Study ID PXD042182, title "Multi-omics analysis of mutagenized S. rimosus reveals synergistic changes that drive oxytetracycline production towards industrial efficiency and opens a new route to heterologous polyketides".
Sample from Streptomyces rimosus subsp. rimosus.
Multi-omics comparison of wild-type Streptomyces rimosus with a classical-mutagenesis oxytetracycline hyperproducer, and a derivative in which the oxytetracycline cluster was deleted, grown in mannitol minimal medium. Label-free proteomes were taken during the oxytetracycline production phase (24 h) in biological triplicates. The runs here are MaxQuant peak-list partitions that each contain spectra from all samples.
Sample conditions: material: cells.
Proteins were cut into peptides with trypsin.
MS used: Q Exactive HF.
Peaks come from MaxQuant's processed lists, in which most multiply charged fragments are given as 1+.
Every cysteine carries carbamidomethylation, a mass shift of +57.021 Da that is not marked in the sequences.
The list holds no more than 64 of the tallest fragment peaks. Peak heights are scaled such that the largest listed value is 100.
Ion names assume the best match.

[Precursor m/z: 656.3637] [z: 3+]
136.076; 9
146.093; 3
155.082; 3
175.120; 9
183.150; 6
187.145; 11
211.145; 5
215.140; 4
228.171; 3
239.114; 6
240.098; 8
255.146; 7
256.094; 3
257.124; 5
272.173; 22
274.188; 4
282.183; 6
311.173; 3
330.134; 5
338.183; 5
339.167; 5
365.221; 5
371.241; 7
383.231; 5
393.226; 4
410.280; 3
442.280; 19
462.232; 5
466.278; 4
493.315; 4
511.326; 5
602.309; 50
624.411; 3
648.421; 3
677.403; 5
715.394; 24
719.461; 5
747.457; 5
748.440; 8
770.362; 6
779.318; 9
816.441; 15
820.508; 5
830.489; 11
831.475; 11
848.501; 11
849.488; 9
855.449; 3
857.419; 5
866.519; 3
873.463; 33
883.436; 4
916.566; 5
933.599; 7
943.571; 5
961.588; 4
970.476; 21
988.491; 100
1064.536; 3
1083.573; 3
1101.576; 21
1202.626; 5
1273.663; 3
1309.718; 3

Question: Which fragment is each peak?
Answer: y(1) +R (175.120) | y(2) +P (272.173) | y(3) +V (371.241) | y(4) +A (442.280) | y(5) +C (602.309) | y(6) +L (715.394) | y(7) +T (816.441) | y(8) +G (873.463) | y(9) +N(deam) (988.491) | y(10) +L (1101.576) | y(11) +T (1202.626) | y(12) +A (1273.663) | b(2) +QQ (257.124) | b(7)²⁺ (383.231) | b(8) +T (866.519) | y(2)-NH3 (255.146) | y(8)-H2O (855.449) | y(9)-H2O (970.476) | y(10)-H2O (1083.573) | b(2)-H2O (239.114) | b(2)-NH3 (240.098) | b(3)-H2O (338.183) | b(3)-NH3 (339.167) | b(4)-H2O (466.278) | b(6)-NH3 (677.403) | b(7)-H2O (747.457) | b(7)-NH3 (748.440) | b(8)-H2O (848.501) | b(8)-NH3 (849.488) | b(9)-H2O (961.588) | internal PL-CO (183.150) | internal TL-CO (187.145) | internal PL (211.145) | internal TL (215.140) | internal VK (228.171) | internal PLA (282.183) | internal KPLA (410.280)

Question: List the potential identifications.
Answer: QQVKPLATLN(deam)GTLCAVPR
Chance of being right: 0.99

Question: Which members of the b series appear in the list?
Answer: b2, b7 and b8.

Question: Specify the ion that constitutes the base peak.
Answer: Ion: y(9). m/z: 988.491. Corresponds to the last 9 residues (NGTLCAVPR), charge 1+.